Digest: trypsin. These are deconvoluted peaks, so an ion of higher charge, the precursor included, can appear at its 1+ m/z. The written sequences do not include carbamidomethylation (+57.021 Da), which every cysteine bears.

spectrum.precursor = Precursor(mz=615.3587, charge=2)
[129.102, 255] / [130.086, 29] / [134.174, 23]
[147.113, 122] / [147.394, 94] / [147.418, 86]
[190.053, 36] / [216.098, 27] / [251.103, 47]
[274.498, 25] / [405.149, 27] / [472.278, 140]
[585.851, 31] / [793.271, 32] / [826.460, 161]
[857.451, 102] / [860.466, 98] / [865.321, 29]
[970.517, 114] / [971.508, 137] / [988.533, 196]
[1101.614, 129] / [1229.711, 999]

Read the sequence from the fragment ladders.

In neutral form, the 2+ precursor at m/z 615.3587 has a mass of 1228.703 Da.

y series, C-terminal end first, starting from the mass of water plus a proton (19.018):
y1 147.113: +128.095 = K
y ion 860.466: +713.353 = a gap (residues unknown)
y ion 988.533: +128.067 = Q
y ion 1101.614: +113.081 = L/I
From the end of the y ladder to the whole peptide (MH+): 128.10 = K

Reading from the N-terminal end, the b series starts at a proton (1.007):
b ion 857.451: +856.444 = a gap (residues unknown)
b ion 970.517: +113.066 = L/I
Last b ion to MH+ minus water: 241.18 = maybe K + L/I; order not shown

Given the precursor mass, the b ion at 857.451 and the y ion at 860.466 break bonds that are 487.20 apart: a gap (residues unknown)
Given the precursor mass, the b ion at 970.517 and the y ion at 147.113 break bonds that are 113.09 apart: L/I

These singly charged ions give only part of the sequence: KLQ(487.20 Da)LLK. Mass does not tell L from I, so L stands for either.

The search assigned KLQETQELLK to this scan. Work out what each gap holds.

- ETQE: calculated 487.191, observed 487.20
The whole peptide comes to 1228.703 Da, against 1228.703 measured.

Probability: 0.99
Annotation: {"y1-H2O": 129.10, "y1-NH3": 130.09, "y1": 147.11, "b7": 857.45, "y7": 860.47, "b8": 970.52, "y8-NH3": 971.51, "y8": 988.53, "y9": 1101.61, "precursor": 1229.71}